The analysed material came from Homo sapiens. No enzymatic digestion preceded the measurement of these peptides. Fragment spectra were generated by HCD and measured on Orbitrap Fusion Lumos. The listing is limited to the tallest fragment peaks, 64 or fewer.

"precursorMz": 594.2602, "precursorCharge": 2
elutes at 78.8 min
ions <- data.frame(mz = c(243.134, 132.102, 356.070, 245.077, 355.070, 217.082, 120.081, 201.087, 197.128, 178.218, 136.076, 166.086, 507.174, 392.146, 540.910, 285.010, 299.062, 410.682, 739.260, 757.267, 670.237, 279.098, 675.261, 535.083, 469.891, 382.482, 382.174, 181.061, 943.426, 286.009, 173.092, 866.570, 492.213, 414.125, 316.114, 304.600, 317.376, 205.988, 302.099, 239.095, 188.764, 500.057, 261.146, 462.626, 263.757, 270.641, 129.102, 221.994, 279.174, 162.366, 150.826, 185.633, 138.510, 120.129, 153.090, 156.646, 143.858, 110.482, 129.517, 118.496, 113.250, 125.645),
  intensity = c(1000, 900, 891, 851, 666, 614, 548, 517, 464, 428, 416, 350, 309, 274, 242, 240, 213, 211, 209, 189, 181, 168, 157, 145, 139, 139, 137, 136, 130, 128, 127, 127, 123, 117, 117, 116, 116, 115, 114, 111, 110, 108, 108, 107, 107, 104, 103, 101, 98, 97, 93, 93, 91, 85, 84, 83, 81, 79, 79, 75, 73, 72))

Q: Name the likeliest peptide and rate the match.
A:
1) DEFDYSVAEI 99%

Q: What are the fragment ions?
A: 120.081 (imm(F)), 132.102 (y1), 136.076 (imm(Y)), 173.092 (internal AE-28), 201.087 (internal AE), 217.082 (a2), 243.134 (y2-18), 245.077 (b2), 261.146 (y2), 279.098 (internal DY), 392.146 (b3), 507.174 (b4), 670.237 (b5), 739.260 (b6-18), 757.267 (b6)

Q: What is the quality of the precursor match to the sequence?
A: The theoretical m/z is 594.2588, which gives an error of +2.4 ppm.